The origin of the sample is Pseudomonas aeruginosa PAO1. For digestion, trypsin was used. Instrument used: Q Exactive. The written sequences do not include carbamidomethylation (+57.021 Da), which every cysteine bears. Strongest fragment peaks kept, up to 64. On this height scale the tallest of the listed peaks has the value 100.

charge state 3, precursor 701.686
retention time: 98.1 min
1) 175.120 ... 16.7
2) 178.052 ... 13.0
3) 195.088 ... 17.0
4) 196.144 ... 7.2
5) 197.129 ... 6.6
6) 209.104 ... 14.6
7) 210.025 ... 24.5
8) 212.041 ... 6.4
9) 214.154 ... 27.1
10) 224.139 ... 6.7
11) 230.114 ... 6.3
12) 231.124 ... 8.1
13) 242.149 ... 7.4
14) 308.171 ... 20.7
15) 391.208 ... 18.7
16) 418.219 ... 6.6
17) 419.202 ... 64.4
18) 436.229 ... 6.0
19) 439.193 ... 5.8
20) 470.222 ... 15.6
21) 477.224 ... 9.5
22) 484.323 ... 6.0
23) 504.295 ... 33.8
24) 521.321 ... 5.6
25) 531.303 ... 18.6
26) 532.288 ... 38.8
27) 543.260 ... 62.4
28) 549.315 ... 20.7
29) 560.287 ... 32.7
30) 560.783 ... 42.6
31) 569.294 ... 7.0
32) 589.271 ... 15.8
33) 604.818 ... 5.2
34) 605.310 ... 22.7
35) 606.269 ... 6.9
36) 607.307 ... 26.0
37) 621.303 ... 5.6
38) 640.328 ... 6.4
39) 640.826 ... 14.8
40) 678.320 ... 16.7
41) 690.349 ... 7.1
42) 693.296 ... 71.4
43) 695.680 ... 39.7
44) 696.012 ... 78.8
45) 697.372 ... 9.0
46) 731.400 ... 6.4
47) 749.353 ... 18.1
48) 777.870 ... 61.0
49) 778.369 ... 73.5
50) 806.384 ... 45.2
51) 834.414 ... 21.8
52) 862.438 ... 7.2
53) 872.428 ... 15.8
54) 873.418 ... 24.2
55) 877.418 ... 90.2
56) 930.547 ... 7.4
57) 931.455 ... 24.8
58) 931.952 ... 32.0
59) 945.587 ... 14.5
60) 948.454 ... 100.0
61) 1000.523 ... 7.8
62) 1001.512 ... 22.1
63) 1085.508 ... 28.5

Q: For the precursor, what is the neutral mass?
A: The neutral mass is 2102.036 Da, from (m/z − 1.00728) × 3.

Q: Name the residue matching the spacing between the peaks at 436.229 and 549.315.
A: The residue matching the gap of 113.086 is leucine or isoleucine (L/I), residue mass 113.084.

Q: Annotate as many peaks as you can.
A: y1 (175.12); int(GH) (195.09); int(HA) (209.10); a2 (214.15); b2-18 (224.14); b2 (242.15); int(LGH) (308.17); b4-18 (418.22); b4-17 (419.20); b4 (436.23); int(PEDK) (470.22); y4 (477.22); a5 (521.32); b5-18 (531.30); b5-17 (532.29); y10(2+) (543.26); b5 (549.32); b10-18(2+) (569.29); b11-18(2+) (604.82); b11-17(2+) (605.31); y5 (606.27); y11(2+) (607.31); y17(3+) (621.30); b12-18(2+) (640.33); b12-17(2+) (640.83); int(PEDKHA) (678.32); y6 (693.30); prec-18(3+) (695.68); prec-17(3+) (696.01); b13-17(2+) (697.37); y14(2+) (777.87); y14(2+) 13C (778.37); y7 (806.38); y15(2+) (834.41); b8-18 (872.43); b8-17 (873.42); y8 (877.42); y17(2+) (931.46); y17(2+) 13C (931.95); y9 (948.45); b9-18 (1000.52); b9-17 (1001.51); y10 (1085.51)

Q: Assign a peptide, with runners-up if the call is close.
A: QLGHLPEDKHAAISEACAR (confidence 99%)